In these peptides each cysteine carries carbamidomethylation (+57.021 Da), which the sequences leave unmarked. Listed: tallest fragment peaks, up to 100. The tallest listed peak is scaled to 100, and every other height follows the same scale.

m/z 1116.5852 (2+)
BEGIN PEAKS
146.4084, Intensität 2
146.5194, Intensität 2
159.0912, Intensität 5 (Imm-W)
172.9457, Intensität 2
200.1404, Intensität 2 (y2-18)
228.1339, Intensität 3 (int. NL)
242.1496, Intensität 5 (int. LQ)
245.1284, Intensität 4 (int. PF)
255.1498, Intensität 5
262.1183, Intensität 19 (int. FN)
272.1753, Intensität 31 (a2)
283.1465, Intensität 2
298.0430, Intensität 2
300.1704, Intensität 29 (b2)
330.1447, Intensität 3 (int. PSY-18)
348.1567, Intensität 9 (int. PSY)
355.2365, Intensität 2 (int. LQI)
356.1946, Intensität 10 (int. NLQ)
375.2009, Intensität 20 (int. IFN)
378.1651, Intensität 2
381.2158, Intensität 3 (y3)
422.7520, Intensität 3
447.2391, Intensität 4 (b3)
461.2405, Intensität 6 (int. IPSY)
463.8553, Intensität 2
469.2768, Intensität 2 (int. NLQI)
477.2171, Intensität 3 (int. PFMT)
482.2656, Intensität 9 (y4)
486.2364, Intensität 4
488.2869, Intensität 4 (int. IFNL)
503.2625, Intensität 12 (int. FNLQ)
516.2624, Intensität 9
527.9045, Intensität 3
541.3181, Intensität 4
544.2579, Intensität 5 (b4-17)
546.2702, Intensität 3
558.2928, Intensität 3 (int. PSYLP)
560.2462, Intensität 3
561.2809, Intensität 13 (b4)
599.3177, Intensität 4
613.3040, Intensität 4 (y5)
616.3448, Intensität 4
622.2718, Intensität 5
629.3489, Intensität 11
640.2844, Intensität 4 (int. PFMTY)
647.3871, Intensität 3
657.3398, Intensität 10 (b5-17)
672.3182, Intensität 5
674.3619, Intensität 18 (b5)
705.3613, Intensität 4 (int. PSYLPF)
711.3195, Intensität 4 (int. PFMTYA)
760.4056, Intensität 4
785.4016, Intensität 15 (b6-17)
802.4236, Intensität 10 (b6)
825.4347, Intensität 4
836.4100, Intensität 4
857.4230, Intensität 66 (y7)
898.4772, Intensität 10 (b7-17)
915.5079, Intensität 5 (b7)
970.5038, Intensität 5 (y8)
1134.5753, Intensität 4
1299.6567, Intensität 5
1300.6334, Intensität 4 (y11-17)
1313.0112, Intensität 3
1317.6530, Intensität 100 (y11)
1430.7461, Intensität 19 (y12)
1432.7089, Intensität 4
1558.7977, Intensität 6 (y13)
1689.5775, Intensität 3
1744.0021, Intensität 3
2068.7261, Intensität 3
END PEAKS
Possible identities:
1. WIFNLQIPSYLPFMTYAK, secure
PTMs: none | Chemical formula: C111H158N22O25S | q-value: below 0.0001 | Taxon: Bdellovibrio bacteriovorus | Measured neutral mass: 2231.156 Da

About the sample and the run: Sample details: organism: Bdellovibrio bacteriovorus; material: cells; extract: whole cell extract; method: Q Exactive, HCD, 120 min gradient. Peptides were produced with trypsin as the protease. Peptide fragmentation: HCD.